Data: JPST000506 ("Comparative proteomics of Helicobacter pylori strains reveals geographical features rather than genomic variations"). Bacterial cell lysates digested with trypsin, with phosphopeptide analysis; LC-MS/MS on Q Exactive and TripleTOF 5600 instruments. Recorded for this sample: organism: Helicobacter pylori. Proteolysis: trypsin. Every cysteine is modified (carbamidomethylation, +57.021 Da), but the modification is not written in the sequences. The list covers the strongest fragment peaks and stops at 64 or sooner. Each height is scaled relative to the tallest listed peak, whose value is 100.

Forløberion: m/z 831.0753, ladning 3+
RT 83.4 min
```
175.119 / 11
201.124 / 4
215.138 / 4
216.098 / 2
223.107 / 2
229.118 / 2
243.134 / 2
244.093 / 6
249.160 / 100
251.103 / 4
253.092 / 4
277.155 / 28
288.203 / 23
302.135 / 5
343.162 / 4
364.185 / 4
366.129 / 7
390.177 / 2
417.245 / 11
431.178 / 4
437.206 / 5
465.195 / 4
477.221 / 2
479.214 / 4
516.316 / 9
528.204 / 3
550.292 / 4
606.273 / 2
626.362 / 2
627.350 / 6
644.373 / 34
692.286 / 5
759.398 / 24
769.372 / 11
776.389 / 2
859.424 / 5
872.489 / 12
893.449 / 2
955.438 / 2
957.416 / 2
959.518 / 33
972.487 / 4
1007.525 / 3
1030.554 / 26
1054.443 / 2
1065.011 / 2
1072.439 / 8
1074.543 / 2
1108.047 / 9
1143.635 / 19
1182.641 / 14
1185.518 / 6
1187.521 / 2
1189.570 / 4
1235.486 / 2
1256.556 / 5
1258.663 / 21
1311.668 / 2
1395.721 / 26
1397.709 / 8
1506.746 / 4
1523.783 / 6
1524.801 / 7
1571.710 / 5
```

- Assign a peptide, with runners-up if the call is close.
    IYSDVENFQHDLASLDQVELR	99%

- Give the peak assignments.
  y1 (175.119) | int. SL (201.124) | int. EL-CO (215.138) | int. EN-CO (216.098) | int. YS-CO (223.107) | int. VE (229.118) | int. EL (243.134) | int. EN (244.093) | a2 (249.160) | int. YS (251.103) | int. HD (253.092) | b2 (277.155) | y2 (288.203) | int. SDV (302.135) | int. VEN (343.162) | b3 (364.185) | int. YSD (366.129) | int. NFQ (390.177) | y3 (417.245) | int. SDVE (431.178) | int. YSDV (465.195) | b4 (479.214) | y4 (516.316) | y5-H2O (626.362) | y5-NH3 (627.350) | y5 (644.373) | y6 (759.398) | y7 (872.489) | y8 (959.518) | y9 (1030.554) | y19^2+ (1108.047) | y10 (1143.635) | y20^2+ (1189.570) | y11 (1258.663) | y12 (1395.721) | y13-NH3 (1506.746) | y13 (1523.783) | y13 13C (1524.801)

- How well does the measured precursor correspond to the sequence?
  The calculated value is m/z 831.0748, and the resulting error is +0.6 ppm.